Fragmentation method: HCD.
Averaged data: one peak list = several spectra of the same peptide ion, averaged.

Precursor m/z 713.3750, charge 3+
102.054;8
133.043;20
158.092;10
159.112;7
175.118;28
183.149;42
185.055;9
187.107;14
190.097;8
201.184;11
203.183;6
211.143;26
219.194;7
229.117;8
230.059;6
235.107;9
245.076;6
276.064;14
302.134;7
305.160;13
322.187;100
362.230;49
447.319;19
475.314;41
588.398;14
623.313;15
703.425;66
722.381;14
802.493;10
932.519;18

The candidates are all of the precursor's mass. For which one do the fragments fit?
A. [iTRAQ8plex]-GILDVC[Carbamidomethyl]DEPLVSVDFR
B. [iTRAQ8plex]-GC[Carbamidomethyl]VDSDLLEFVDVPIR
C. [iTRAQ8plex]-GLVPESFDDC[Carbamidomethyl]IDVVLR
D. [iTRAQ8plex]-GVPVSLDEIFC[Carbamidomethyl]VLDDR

[iTRAQ8plex]-GILDVC[Carbamidomethyl]DEPLVSVDFR (A). Matched b and y ions: 10 for A, 2 for B, 3 for C and 2 for D.

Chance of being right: 99%
Interpreted peaks: [(322.187, "y2"), (703.425, "b4"), (362.230, "b1"), (183.149, "PL-CO internal"), (475.314, "b2"), (175.118, "y1"), (211.143, "PL internal"), (133.043, "imm. C(cam)"), (447.319, "a2"), (932.519, "y8"), (623.313, "y5"), (187.107, "VS internal"), (276.064, "C[Carbamidomethyl]D internal"), (722.381, "y6"), (588.398, "b3"), (305.160, "y2-NH3"), (802.493, "b5"), (158.092, "y1-NH3"), (102.054, "imm. E"), (229.117, "LD internal"), (159.112, "VS-CO internal"), (302.134, "SVD internal"), (245.076, "DE internal")]